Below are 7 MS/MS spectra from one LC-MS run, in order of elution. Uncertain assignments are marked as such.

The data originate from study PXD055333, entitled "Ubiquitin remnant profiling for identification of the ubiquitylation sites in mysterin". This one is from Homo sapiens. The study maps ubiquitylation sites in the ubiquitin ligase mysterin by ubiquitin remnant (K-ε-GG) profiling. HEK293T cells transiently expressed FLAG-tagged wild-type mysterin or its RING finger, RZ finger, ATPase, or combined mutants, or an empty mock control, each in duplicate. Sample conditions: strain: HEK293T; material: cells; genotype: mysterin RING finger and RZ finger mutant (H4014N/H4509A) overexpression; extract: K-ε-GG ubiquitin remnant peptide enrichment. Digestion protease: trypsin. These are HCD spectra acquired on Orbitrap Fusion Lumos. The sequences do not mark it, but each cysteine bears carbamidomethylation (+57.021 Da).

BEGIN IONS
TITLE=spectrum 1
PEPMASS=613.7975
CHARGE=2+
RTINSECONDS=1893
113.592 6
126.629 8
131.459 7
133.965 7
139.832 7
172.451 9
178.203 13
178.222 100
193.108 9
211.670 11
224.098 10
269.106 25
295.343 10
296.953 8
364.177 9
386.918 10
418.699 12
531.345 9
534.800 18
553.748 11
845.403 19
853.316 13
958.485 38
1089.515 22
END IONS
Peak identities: b2 at 269.106; b3-H2O at 364.177; y6 at 845.403; y7 at 958.485; y8 at 1089.515
Call: HMLGK(+114.04)CPNR
Confidence in the match: 90%
Modifications: a diglycine remnant of ubiquitin on K5 | Protein match: Zinc finger CCCH-type antiviral protein 1-like (ZC3HAV1L, Q96H79) | Residues: 111-119

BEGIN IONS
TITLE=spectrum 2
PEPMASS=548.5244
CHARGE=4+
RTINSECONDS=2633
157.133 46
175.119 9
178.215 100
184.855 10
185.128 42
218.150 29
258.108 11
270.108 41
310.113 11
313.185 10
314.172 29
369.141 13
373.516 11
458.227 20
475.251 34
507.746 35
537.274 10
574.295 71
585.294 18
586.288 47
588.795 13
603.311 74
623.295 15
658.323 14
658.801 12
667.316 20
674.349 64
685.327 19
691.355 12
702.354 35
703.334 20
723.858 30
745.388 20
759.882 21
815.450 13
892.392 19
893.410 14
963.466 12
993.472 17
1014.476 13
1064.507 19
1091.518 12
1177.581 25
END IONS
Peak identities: a2 at 157.133; b2 at 185.128; y2 at 218.150; int(QE) at 258.108; int(GDP) at 270.108; int(HGD) at 310.113; int(LQA) at 313.185; b3 at 314.172; y4-NH3 at 458.227; y4 at 475.251; y10²⁺ at 507.746; y5-H2O at 585.294; y5-NH3 at 586.288; y5 at 603.311; y6 at 674.349; b13²⁺ at 723.858; y7 at 745.388; y10 at 1014.476; b10 at 1177.581
Call: LAELQAK(+114.04)HGDPGDAAQQEAK
Confidence in the match: 90%
Modifications: a diglycine remnant of ubiquitin on K7 | Protein match: Programmed cell death protein 5 (PDCD5, O14737) | Residues: 14-33

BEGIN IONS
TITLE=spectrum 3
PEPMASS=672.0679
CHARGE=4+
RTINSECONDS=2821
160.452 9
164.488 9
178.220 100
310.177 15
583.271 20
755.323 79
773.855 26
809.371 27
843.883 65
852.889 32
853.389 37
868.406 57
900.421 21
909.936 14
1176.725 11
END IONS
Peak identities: y2 at 310.177; y5 at 583.271; y7 at 755.323; b13²⁺ at 773.855; b14²⁺ at 809.371; b15-H2O²⁺ at 843.883; b15²⁺ at 852.889; b15²⁺ M+1 at 853.389; y8 at 868.406; b16-H2O²⁺ at 900.421
Call: SKTSK(+114.04)THTDTESEASILGDSGEYK
Confidence in the match: 45%
Other possibilities: SK(+114.04)TSKTHTDTESEASILGDSGEYK (prob. 45%)
Protein match: Peptidyl-tRNA hydrolase 2, mitochondrial (PTRH2, Q9Y3E5) | Residues: 43-66

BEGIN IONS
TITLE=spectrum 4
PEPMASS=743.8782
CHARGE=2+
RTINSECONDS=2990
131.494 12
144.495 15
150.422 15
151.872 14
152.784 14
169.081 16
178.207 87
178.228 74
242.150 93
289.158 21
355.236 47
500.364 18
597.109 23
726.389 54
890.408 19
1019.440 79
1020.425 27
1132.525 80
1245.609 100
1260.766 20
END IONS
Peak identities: b2 at 242.150; y2 at 289.158; b3 at 355.236; y6 at 890.408; y7 at 1019.440; y8 at 1132.525; y9 at 1245.609
Call: LQLLEDDK(+114.04)ENR
Confidence in the match: 99%
Modifications: a diglycine remnant of ubiquitin on K8 | Protein match: Poly [ADP-ribose] polymerase 1 (PARP1, P09874) | Residues: 572-582

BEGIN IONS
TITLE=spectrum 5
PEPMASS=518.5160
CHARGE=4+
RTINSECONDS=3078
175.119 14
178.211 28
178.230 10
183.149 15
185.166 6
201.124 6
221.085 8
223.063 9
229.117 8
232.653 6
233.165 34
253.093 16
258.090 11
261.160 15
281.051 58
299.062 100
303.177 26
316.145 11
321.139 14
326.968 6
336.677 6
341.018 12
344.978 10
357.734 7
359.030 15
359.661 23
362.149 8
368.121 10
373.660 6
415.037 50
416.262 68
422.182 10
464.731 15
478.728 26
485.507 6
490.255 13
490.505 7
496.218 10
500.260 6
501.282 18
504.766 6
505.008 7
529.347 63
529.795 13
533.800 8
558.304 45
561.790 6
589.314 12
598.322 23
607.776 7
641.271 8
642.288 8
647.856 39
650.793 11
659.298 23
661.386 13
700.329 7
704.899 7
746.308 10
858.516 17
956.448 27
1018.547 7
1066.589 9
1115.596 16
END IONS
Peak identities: y1 at 175.119; b2 at 253.093; y2 at 303.177; b5-H2O²⁺ at 321.139; b3 at 368.121; b6²⁺ at 373.660; y3 at 416.262; b7²⁺ at 422.182; b8²⁺ at 478.728; b4 at 496.218; y4 at 529.347; y8²⁺ at 558.304; b5-H2O at 641.271; b6 at 746.308; y6 at 858.516; b8 at 956.448; y7 at 1018.547; y8 at 1115.596
Call: HDDKYSPLPCSK(+114.04)IIQR
Confidence in the match: 99%
Modifications: a diglycine remnant of ubiquitin on K12 | Protein match: Phospholipase A and acyltransferase 3 (PLAAT3, P53816) | Residues: 80-95

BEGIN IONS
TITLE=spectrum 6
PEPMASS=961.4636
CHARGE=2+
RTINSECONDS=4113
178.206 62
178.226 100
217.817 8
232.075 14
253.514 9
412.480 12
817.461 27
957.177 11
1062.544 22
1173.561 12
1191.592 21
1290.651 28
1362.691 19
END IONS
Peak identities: b2 at 232.075; y6 at 817.461; y8 at 1062.544; y9 at 1191.592; y10 at 1290.651
Call: ACLDTAVENMPSLK(+114.04)MK
Confidence in the match: 85%
Modifications: a diglycine remnant of ubiquitin on K14 | Protein match: Fatty acid synthase (FASN, P49327) | Residues: 1226-1241

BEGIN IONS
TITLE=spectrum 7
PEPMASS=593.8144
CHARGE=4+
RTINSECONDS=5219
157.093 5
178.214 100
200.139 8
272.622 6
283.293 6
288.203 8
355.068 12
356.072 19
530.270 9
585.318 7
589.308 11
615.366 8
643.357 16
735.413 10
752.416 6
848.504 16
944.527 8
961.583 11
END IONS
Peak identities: y2 at 288.203; b4 at 530.270; y4 at 589.308; b5 at 643.357; y6 at 944.527
Call: REPFLLSGGDDGALK(+114.04)IWDLR
Confidence in the match: 90%
Modifications: a diglycine remnant of ubiquitin on K15 | Protein match: Glutamate-rich WD repeat-containing protein 1 (GRWD1, Q9BQ67) | Residues: 319-338